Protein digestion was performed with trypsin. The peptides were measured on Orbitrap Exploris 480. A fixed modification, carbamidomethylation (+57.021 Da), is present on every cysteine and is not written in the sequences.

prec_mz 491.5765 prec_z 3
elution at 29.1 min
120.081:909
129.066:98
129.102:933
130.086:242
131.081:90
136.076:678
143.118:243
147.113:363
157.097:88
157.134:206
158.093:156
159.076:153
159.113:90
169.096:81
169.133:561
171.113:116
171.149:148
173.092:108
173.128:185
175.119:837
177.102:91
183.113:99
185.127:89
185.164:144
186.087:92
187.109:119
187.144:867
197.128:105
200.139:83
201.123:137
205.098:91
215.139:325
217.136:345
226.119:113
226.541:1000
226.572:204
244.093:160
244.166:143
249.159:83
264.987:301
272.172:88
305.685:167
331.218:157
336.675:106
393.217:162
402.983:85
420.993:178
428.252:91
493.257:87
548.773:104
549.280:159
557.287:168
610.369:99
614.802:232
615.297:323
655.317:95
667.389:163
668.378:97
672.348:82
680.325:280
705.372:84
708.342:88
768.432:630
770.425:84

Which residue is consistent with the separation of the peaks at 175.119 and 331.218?
The gap equals 156.099 and corresponds to arginine (R), which has a residue mass of 156.101.

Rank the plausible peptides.
LMDQAEIPEDRR
ID confidence: 99%

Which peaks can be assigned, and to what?
175.119 -> y1 | 217.136 -> a2 | 680.325 -> y11++ | 614.802 -> y10++ | 557.287 -> y9++ | 393.217 -> y6++ | 331.218 -> y2 | 158.093 -> y1-NH3 | 336.675 -> y5++ | 548.773 -> y9-NH3++ | 655.317 -> y5-NH3 | 493.257 -> y8++ | 672.348 -> y5

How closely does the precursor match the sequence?
Compared with the calculated m/z (491.5769), the error amounts to -0.9 ppm.